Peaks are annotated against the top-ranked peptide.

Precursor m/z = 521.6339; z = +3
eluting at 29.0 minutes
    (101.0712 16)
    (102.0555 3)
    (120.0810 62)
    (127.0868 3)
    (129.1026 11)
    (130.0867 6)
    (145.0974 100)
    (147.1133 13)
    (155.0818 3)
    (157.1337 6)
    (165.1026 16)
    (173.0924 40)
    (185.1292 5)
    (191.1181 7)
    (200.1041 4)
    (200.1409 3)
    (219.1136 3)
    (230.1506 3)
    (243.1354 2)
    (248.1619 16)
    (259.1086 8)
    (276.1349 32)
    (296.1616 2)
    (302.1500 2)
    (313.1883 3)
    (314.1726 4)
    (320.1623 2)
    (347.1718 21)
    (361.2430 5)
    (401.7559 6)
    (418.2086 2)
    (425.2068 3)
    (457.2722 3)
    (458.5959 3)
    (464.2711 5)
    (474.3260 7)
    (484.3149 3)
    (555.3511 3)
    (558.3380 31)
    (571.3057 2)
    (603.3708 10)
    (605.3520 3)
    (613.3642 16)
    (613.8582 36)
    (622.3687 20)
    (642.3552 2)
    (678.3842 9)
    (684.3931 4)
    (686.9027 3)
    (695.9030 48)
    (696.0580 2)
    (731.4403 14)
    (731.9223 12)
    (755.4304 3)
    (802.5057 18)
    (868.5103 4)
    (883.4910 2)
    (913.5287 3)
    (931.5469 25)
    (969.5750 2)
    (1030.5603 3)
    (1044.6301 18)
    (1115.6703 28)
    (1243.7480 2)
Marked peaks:
| m/z | ion |
|---|---|
| 147.1133 | y1+ |
| 248.1619 | y2+ |
| 361.2430 | y3+ |
| 474.3260 | y4+ |
| 603.3708 | y5+ |
| 802.5057 | y7+ |
| 401.7559 | y7++ |
| 931.5469 | y8+ |
| 1044.6301 | y9+ |
| 1115.6703 | y10+ |
| 558.3380 | y10++ |
| 622.3687 | y11++ |
| 695.9030 | y12++ |
| 464.2711 | y12+++ |
| 173.0924 | b2+ |
| 320.1623 | b3+ |
| 129.1026 | y1-H2O+ |
| 130.0867 | y1-NH3+ |
| 230.1506 | y2-H2O+ |
| 913.5287 | y8-H2O+ |
| 457.2722 | y8-H2O++ |
| 613.3642 | y11-H2O++ |
| 613.8582 | y11-NH3++ |
| 686.9027 | y12-H2O++ |
| 155.0818 | b2-H2O+ |
| 302.1500 | b3-H2O+ |
| 145.0974 | a2+ |
| 157.1337 | int AL-CO |
| 185.1292 | int AL |
| 191.1181 | int AF-CO |
| 200.1041 | int QA |
| 200.1409 | int AK |
| 219.1136 | int AF |
| 243.1354 | int LE |
| 276.1349 | int FQ |
| 296.1616 | int ALE-H2O |
| 313.1883 | int QAL |
| 314.1726 | int ALE |
| 347.1718 | int AFQ |
| 418.2086 | int AFQA |
| 484.3149 | int KELL |
| 101.0712 | imm. Q |
| 102.0555 | imm. E |
| 120.0810 | imm. F |
Proposed peptides: {"TAFQALEAKELLTK": "99%"}
PTMs: none | Molecular formula: C71H119N17O22 | Monoisotopic mass: 1561.8716 Da | Intensity explained: 87% | Protein match: Small ribosomal subunit protein eS19 (rps19e, Q6M0W2) | Protein's organism: Methanococcus maripaludis | Observed mass: 1561.880 Da | Order taken from the database: T1-A2, A8-K9

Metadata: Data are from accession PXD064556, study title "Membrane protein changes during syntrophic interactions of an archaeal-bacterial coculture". Organisms in this study: Nitratidesulfovibrio vulgaris str. Hildenborough and Methanococcus maripaludis S2. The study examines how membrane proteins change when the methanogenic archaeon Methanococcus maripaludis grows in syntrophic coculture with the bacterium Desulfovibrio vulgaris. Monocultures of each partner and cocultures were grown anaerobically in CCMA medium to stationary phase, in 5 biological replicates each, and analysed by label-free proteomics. Recorded for this sample: treatment: monoculture; material: whole cells; medium: CCMA medium, anaerobic, 37 °C; time: stationary phase. Protease for the digest: trypsin. For these measurements the instrument was Orbitrap Exploris 480 and fragmentation was done by HCD.